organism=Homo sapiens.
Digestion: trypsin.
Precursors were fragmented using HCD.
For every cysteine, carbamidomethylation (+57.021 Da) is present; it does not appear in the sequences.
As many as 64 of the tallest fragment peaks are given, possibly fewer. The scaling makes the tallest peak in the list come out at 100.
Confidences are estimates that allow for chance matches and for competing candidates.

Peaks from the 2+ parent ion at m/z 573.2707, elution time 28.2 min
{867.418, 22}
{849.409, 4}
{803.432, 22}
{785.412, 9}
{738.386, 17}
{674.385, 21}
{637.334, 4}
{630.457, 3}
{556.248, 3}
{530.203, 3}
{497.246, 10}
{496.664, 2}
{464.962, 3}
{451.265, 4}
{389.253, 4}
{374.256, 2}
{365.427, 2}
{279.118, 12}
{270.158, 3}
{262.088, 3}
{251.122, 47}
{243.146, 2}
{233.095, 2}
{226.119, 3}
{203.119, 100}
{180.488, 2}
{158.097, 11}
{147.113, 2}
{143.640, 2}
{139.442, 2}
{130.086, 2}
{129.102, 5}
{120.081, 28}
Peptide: FMETTM[+15.9949]NKK
Chance of being right: 99%
Modifications: oxidation on M6 | Molecular formula: C48H80N12O16S2 | Calculated monoisotopic mass: 1144.5257 Da | Precursor mass error: +1.0 ppm | Matched intensity: 53% | Source protein: Guanylate-binding protein 6 (GBP6, Q6ZN66) | Observed mass: 1144.527 Da | Order not shown by the fragments: F1-M2, T5-M6, N7-K8
Peak assignments: 120.081 = F immonium; 129.102 = y1-H2O; 130.086 = y1-NH3; 147.113 = y1; 251.122 = a2; 279.118 = b2; 389.253 = y3; 637.334 = y5; 674.385 = y6-CH4SO; 738.386 = y6; 803.432 = y7-CH4SO; 849.409 = y7-H2O; 867.418 = y7